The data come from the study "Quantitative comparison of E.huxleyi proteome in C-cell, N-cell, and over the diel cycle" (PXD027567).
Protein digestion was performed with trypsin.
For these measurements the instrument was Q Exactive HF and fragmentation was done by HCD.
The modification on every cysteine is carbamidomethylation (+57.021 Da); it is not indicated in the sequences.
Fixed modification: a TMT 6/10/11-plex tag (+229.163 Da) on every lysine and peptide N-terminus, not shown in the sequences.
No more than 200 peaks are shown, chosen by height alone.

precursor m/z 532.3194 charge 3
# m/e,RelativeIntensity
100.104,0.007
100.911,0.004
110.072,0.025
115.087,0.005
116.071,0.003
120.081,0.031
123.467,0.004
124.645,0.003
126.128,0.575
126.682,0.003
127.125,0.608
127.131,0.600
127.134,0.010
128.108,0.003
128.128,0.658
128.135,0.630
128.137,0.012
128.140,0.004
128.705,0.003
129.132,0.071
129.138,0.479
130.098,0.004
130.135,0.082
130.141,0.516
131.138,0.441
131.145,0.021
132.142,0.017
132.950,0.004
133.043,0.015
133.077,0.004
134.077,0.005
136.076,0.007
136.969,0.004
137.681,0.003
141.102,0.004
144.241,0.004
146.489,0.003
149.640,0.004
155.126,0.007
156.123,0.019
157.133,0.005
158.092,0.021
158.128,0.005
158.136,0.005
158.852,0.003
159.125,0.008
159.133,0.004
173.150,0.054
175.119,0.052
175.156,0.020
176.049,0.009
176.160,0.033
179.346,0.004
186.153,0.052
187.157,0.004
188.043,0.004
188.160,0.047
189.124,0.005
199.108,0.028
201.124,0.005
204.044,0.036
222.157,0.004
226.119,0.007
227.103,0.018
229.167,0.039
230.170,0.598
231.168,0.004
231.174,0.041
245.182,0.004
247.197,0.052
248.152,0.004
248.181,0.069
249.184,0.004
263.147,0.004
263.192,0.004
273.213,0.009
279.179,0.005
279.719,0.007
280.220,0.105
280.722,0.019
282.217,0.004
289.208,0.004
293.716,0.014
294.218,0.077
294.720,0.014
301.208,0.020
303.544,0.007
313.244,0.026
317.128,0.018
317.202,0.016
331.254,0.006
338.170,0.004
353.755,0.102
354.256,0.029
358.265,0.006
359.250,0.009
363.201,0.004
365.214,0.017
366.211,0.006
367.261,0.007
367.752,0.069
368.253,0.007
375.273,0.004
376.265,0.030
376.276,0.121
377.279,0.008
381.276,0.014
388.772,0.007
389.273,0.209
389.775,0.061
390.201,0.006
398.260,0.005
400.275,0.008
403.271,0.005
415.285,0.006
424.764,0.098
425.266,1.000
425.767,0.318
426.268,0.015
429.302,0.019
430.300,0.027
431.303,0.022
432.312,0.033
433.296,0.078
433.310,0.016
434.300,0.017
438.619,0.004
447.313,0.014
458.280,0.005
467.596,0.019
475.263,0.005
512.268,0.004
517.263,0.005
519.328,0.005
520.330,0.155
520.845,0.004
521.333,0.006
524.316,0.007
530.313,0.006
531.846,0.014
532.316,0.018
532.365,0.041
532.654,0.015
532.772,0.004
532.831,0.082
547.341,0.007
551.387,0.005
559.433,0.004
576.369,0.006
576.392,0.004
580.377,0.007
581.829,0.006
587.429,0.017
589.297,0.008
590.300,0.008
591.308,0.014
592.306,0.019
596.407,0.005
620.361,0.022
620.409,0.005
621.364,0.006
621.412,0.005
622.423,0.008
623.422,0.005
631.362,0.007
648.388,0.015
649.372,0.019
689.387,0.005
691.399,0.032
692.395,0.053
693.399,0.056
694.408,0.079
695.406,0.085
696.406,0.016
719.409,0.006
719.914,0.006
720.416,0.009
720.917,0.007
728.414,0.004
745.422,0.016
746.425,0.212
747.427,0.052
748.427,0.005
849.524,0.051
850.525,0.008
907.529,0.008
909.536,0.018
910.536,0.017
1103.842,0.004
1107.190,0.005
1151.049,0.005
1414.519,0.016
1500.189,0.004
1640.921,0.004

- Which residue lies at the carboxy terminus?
  Lysine (K).

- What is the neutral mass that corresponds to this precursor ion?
  First m/z − 1.00728, then × 3: 1593.936 Da.

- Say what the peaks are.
  y1 +K 376.276
y2 +G 433.296
y3 +S 520.330
y4 +E 649.372
y5 +P 746.425
b1 +K 587.429
b1^2+ 294.218
b2^2+ +F 367.752
b3 +D 849.524
b3^2+ 425.266
b6^2+ +PES 581.829
y1-18 358.265
y1-17 359.250
y2-18 415.285
y4-18 631.362
y5-18 728.414
a1 559.433
precursor^3+ 532.316
internal PE-28 199.108
internal PE 227.103
Imm-F 120.081
whole tag 230.170
tag reporter 126.128
tag reporter 127.125
tag reporter 127.131
tag reporter 127.134
tag reporter 128.128
tag reporter 128.135
tag reporter 128.137
tag reporter 128.140
tag reporter 129.132
tag reporter 129.138
tag reporter 130.135
tag reporter 130.141
tag reporter 131.138
tag reporter 131.145
tag reporter 13C 132.142
whole tag 13C 231.174
b1^2+ 13C 294.720
b2^2+ 13C 368.253
y1 13C 377.279
b3^2+ 13C 425.767
b3^2+ 13C2 426.268
y2 13C 434.300
y3 13C 521.333
precursor^3+ 13C 532.654
y5 13C 747.427
y5 13C2 748.427
b3 13C 850.525

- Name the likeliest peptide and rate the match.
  {"KFDPESGK": 0.99}

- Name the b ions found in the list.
  b1, b2, b3 and b6.

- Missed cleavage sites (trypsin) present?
  The missed-cleavage count is 1, with no cut after K1.

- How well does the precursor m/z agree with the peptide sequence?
  Calculated m/z: 532.3184; error: +1.8 ppm.

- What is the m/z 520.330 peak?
  The peak at m/z 520.330 is y3: the last 3 residues (SGK), charge 1+.